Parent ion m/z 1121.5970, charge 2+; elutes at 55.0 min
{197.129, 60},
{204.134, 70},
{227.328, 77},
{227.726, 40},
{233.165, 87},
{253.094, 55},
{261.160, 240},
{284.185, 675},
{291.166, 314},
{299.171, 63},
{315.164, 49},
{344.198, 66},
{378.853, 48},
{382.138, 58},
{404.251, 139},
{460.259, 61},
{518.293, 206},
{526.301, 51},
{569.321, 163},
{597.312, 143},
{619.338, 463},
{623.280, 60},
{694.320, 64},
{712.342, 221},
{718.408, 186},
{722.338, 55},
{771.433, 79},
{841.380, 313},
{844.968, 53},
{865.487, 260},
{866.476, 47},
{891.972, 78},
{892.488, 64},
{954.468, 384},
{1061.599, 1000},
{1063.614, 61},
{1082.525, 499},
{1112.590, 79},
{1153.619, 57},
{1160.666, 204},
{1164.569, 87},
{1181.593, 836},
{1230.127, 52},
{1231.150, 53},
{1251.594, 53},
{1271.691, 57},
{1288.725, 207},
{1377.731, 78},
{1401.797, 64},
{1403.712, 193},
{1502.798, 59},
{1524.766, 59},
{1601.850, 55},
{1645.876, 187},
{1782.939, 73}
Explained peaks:
* 204.134 = y2
* 291.166 = y3
* 404.251 = y4
* 518.293 = y5
* 619.338 = y6
* 718.408 = y7
* 1061.599 = y10
* 1160.666 = y11
* 1288.725 = y12
* 1401.797 = y13
* 1645.876 = y15
* 1782.939 = y16
* 891.972 = y16++
* 261.160 = b2
* 460.259 = b4
* 597.312 = b5
* 712.342 = b6
* 841.380 = b7
* 954.468 = b8
* 1082.525 = b9
* 1181.593 = b10
* 1271.691 = y12-NH3
* 1164.569 = b10-NH3
* 233.165 = a2
* 569.321 = a5
* 1112.590 = parent-H2O++
* 197.129 = int. VP
* 253.094 = int. HD
* 315.164 = int. VTN
* 344.198 = int. PVF
* 382.138 = int. HDE
Possible sequences:
  FLAQHDEIQVPVFVTNLSGK (secure)
Modifications: none
Chemical formula: C103H160N26O30
Monoisotopic mass: 2241.1794 Da
Precursor error: +0.0 ppm
Intensity explained: 74%
Backbone bonds with an ion: 14 of 19
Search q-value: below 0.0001
Source protein: Alpha-2-macroglobulin (MXAN_2417, Q1D9N6)
Order taken from the database: F1-L2, A3-Q4, P11-F13, G19-K20

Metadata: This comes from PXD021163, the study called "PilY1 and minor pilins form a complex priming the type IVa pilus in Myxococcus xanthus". The sample comes from Myxococcus xanthus DK 1622. Sample details: strain: DK1622 derivative. Enzymatic digestion was performed using trypsin. These spectra were measured on Q Exactive.